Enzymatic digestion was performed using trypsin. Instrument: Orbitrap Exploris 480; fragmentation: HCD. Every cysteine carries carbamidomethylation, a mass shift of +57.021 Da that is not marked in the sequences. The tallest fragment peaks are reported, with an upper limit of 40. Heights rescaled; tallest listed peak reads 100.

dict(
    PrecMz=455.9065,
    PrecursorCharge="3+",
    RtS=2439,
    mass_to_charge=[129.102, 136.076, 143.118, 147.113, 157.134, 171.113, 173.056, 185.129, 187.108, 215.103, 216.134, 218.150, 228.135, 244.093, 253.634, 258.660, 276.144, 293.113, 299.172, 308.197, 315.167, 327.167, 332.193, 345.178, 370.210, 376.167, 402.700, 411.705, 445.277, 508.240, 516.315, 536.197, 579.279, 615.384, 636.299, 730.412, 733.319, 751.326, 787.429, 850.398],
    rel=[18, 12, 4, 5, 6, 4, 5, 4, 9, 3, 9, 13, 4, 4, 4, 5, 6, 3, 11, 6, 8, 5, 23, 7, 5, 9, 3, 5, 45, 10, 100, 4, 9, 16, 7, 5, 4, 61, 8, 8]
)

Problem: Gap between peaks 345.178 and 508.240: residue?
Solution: The gap comes to 163.062. The residue that fits is tyrosine (Y), residue mass 163.063.

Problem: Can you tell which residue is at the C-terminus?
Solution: K (lysine).

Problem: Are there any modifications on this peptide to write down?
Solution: No modifications to list.

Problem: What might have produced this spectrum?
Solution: SKEYAGDVALNAK [0.99]

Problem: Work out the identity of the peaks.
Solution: 129.102 y1-18 | 136.076 Y immonium | 143.118 internal-VA-28 | 147.113 y1 | 157.134 internal-AL-28 | 171.113 internal-VA | 173.056 internal-GD | 185.129 internal-AL | 187.108 internal-DV-28 | 215.103 internal-DV | 216.134 b2 | 218.150 y2 | 228.135 internal-LN | 244.093 internal-AGD | 258.660 y5^2 | 293.113 internal-EY | 299.172 internal-ALN | 308.197 y6^2 | 315.167 y3-17 | 327.167 b3-18 | 332.193 y3 | 345.178 b3 | 370.210 internal-ALNA | 376.167 b7^2 | 445.277 y4 | 508.240 b4 | 516.315 y5 | 579.279 b5 | 615.384 y6 | 636.299 b6 | 730.412 y7 | 733.319 b7-18 | 751.326 b7 | 787.429 y8 | 850.398 b8

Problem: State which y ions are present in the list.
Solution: y1, y2, y3, y4, y5, y6, y7 and y8.